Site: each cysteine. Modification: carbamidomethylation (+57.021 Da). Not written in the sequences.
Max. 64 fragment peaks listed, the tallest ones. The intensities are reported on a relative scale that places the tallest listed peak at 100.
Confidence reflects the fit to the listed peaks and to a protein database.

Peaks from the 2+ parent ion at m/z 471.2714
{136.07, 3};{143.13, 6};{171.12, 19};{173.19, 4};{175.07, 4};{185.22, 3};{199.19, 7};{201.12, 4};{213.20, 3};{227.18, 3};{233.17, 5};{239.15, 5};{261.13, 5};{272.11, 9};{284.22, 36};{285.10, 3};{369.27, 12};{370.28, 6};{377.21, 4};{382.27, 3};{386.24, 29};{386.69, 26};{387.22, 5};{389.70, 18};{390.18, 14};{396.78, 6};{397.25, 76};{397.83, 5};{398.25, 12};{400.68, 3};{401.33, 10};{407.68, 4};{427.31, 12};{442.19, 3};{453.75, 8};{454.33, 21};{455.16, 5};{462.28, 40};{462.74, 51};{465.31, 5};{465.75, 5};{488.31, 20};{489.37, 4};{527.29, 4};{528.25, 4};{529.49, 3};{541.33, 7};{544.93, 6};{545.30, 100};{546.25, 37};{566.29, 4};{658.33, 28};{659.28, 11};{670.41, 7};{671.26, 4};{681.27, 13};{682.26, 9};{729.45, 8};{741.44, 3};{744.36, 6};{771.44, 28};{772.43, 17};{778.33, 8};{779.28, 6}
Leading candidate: AVLLGSPER [99%]
Modified residues: none; Error: -6.3 ppm; Matched intensity: 63%; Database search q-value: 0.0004; Species: Prymnesium parvum; Neutral mass: 940.528 Da; Order not fixed by the main ion series: A1-V2, P7-E8
Ions assigned:
y5: 545.30
b4: 397.25
precursor-H2O++: 462.74
y5 13C: 546.25
b3: 284.22
y7++: 386.24
y7: 771.44
y6: 658.33
b5: 454.33
y4: 488.31
b2: 171.12
y7 13C: 772.43
a4: 369.27
y6 13C: 659.28
y3: 401.33
b6: 541.33
a2: 143.13
b5 13C: 455.16
y5-H2O: 527.29
y1: 175.07
y4 13C: 489.37

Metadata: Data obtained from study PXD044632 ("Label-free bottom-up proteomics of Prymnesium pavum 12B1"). Species: Prymnesium parvum. Proteolysis was carried out with trypsin. Fragmentation was carried out by CID, with Orbitrap Fusion as the instrument. MS2 resolution: low (0.5 m/z tolerance).